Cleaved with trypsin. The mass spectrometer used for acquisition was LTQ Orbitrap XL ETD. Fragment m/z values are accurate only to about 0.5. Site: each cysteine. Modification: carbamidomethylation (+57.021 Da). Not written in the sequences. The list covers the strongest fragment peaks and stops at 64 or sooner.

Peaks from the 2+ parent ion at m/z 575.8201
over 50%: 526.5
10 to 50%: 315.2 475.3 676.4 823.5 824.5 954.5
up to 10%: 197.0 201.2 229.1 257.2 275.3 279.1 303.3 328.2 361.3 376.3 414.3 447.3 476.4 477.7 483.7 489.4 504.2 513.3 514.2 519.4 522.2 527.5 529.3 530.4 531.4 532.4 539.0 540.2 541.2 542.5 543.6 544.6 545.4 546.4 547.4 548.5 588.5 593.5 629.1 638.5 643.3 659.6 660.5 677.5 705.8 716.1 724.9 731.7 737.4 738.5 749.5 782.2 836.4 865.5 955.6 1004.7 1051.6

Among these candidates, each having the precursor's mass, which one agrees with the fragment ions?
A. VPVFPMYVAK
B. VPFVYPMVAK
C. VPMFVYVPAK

It's C: VPMFVYVPAK. In terms of matched b and y ions, the counts are 7 for A, 7 for B and 14 for C.

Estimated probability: 0.95
Fragment annotation: y2-NH3 201.2 | y3 315.2 | b3 328.2 | y4 414.3 | a4 447.3 | b4 475.3 | b4 isotope 476.4 | y8++ 477.7 | y9++ 526.5 | a5 546.4 | y6 676.4 | y6 isotope 677.5 | b6 737.4 | b6 isotope 738.5 | y7 823.5 | y7 isotope 824.5 | b7 836.4 | y8 954.5 | y8 isotope 955.6 | b9 1004.7 | y9 1051.6